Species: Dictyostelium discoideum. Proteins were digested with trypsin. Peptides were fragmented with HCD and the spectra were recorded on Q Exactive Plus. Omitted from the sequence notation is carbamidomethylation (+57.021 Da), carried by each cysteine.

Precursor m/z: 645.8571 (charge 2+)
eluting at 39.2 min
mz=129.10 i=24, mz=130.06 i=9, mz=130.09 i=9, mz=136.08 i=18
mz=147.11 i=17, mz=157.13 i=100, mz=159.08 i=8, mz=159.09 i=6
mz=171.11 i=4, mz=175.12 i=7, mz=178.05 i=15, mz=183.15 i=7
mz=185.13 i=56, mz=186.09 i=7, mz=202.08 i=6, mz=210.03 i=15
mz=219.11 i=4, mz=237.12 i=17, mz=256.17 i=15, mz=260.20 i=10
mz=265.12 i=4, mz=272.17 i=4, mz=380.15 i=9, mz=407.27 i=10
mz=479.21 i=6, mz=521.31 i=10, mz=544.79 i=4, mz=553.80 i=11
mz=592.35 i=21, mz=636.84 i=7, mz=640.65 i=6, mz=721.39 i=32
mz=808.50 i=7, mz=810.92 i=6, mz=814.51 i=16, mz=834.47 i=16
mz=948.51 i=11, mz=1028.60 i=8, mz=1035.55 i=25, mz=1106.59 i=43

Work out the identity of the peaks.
[(147.11, "y1"), (260.20, "y2"), (407.27, "y3"), (521.31, "y4"), (592.35, "y5"), (721.39, "y6"), (834.47, "y7"), (948.51, "y8"), (1035.55, "y9"), (1106.59, "y10"), (553.80, "y10^2"), (185.13, "b2"), (256.17, "b3"), (129.10, "y1-H2O"), (130.09, "y1-NH3"), (544.79, "y10-H2O^2"), (157.13, "a2"), (159.08, "internal AS"), (186.09, "internal AN"), (202.08, "internal SN")]

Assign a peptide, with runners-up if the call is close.
AIASNLEANFLK (confidence 0.99)

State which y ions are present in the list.
y1, y2, y3, y4, y5, y6, y7, y8, y9 and y10.